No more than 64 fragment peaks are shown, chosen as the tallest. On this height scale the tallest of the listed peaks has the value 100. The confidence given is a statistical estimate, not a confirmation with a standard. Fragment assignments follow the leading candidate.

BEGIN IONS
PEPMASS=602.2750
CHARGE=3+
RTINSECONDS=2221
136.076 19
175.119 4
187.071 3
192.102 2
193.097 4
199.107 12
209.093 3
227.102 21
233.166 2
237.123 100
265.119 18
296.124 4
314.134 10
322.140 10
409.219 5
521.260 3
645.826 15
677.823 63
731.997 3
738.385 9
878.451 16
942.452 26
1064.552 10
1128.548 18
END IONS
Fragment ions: 175.119 = y1 +R, 409.219 = y3 +SF, 738.385 = y5 +SK[GG], 942.452 = y7 +GM[Oxidation], 521.260 = y8++ +V, 1128.548 = y9 +S, 677.823 = y11++ +PE, 265.119 = b2 +TY, 322.140 = b3 +G, 878.451 = y7-CH4SO, 1064.552 = y9-CH4SO, 645.826 = y11-CH4SO++, 237.123 = a2, 187.071 = int. GE, 199.107 = int. EP-CO, 209.093 = int. EP-H2O, 227.102 = int. EP, 296.124 = int. PES-H2O, 314.134 = int. PES, 136.076 = imm(Y)
Best hit: TYGEPESVGM[Oxidation]SK[GG]SFR [0.99]
From protein: Emerin (Emd, O08579); Position in protein: 105-119; Taxon: Mus musculus; Residues whose order the peaks leave open: T1-Y2, P5-E6, G9-M10, S11-K12, S13-F14

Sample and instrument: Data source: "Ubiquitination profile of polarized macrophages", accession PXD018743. Sample species: Mus musculus. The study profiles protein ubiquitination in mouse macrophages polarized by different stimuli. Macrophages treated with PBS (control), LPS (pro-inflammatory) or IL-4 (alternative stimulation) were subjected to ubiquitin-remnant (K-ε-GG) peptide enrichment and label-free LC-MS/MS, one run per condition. The sample: material: macrophages; treatment: vehicle (PBS); extract: K-ε-GG ubiquitin remnant peptide enrichment. The digest was prepared with trypsin. Instrument used: Q Exactive. Fragmentation used: HCD.